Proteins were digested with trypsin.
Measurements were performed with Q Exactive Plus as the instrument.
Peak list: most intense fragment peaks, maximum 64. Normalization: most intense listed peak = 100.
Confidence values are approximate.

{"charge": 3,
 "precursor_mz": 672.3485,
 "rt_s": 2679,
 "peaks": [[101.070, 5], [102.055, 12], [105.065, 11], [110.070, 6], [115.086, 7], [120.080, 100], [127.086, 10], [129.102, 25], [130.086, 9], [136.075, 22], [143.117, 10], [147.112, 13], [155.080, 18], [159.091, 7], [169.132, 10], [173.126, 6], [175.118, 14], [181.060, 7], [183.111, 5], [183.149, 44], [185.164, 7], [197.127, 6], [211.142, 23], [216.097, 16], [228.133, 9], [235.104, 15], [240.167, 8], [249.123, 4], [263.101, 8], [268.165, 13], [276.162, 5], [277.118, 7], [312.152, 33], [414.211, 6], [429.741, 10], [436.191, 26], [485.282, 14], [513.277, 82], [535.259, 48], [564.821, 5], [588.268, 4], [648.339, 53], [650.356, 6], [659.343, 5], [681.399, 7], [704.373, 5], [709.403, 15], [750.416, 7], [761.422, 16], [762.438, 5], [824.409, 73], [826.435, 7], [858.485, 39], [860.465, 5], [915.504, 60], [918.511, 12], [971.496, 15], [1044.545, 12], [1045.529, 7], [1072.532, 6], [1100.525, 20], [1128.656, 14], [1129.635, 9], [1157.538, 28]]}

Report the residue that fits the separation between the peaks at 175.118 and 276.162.
The residue mass of threonine (T) is 101.048, which matches the gap of 101.044.

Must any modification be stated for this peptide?
Yes, this peptide has carbamidomethylation on C16.

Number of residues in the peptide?
18 residues.

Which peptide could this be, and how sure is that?
  RGEAVPVDFEGPILVC[Carbamidomethyl]TR	high, 99%

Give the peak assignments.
{"imm. F": 120.080, "b(5)": 513.277, "b(8)": 824.409, "y(8)": 915.504, "y(5)": 648.339, "y(4)": 535.259, "PI-CO internal": 183.149, "y(7)": 858.485, "PVD internal": 312.152, "b(11)": 1157.538, "y(3)": 436.191, "PI internal": 211.142, "b(10)": 1100.525, "GP internal": 155.080, "y(6)": 761.422, "b(7)": 709.403, "DF-CO internal": 235.104, "b(9)": 971.496, "a(5)": 485.282, "y(1)": 175.118, "AVP internal": 268.165, "y(9)": 1044.545, "imm. E": 102.055, "GP-CO internal": 127.086, "VP-CO internal": 169.132, "y(7)²⁺": 429.741, "DF internal": 263.101, "FE internal": 277.118, "a(7)": 681.399, "a(10)": 1072.532, "VP internal": 197.127, "b(4)": 414.211, "y(2)": 276.162, "FE-CO internal": 249.123}

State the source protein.
Uncharacterized protein (C24_LOCUS1658, A0A5S9UQ30), residues 82 to 99; the same sequence is also encoded elsewhere (other genes: 3).